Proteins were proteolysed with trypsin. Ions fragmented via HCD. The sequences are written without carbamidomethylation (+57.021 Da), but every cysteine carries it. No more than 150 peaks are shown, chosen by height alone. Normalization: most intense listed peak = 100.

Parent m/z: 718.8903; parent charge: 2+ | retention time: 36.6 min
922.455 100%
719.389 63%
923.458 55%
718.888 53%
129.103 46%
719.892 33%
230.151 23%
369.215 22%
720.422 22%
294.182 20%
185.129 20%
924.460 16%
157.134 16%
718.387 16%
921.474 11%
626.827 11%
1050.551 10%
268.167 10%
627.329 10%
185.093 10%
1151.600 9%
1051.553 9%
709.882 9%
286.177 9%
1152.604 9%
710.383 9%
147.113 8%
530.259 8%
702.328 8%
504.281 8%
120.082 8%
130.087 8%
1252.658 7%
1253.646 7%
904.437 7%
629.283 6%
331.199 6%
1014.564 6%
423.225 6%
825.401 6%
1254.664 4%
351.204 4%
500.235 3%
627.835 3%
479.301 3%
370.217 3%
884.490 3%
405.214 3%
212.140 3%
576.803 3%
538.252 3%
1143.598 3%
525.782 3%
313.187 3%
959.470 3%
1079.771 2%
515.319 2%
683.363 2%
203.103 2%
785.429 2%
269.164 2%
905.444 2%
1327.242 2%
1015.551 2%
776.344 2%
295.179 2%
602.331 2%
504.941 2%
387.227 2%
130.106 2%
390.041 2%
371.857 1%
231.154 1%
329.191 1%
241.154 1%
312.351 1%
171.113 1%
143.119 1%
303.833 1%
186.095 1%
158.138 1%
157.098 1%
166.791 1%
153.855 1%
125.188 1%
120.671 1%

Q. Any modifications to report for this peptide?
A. Yes. Modification list: deamidation on Q11.

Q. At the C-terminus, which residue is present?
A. Lysine (K)

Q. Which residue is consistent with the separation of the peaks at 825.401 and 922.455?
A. Measured gap 97.054 versus residue mass 97.053: a match to proline (P).

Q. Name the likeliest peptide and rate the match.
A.
* ALTTKPSSLDQ[Deamidated]FK (secure)

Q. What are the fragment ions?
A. 147.113 -> y1+; 294.182 -> y2+; 423.225 -> y3+; 538.252 -> y4+; 825.401 -> y7+; 922.455 -> y8+; 1050.551 -> y9+; 525.782 -> y9++; 1151.600 -> y10+; 1252.658 -> y11+; 626.827 -> y11++; 683.363 -> y12++; 185.129 -> b2+; 286.177 -> b3+; 387.227 -> b4+; 515.319 -> b5+; 1143.598 -> b11+; 129.103 -> y1-H2O+; 130.087 -> y1-NH3+; 405.214 -> y3-H2O+; 904.437 -> y8-H2O+; 268.167 -> b3-H2O+; 369.215 -> b4-H2O+; 157.134 -> a2+; 709.882 -> prec-H2O++; 718.888 -> prec++; 157.098 -> internal PS-CO; 185.093 -> internal PS; 203.103 -> internal TT; 212.140 -> internal TK-H2O; 230.151 -> internal TK; 295.179 -> internal KPS-H2O; 313.187 -> internal KPS; 331.199 -> internal TTK; 500.235 -> internal PSSLD; 629.283 -> internal PSSLDQ[Deamidated]; 120.082 -> imm(F); 130.106 -> y1-H2O+ iso1; 158.138 -> a2+ iso1; 186.095 -> internal PS iso1; 231.154 -> internal TK iso1; 370.217 -> b4-H2O+ iso1; 627.329 -> y11++ iso1; 627.835 -> y11++ iso2; 710.383 -> prec-H2O++ iso1; 719.389 -> prec++ iso1; 719.892 -> prec++ iso2; 905.444 -> y8-H2O+ iso1; 923.458 -> y8+ iso1; 924.460 -> y8+ iso2; 1051.553 -> y9+ iso1; 1152.604 -> y10+ iso1

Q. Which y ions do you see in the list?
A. y1, y2, y3, y4, y7, y8, y9, y10, y11 and y12.

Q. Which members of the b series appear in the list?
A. b2, b3, b4, b5 and b11.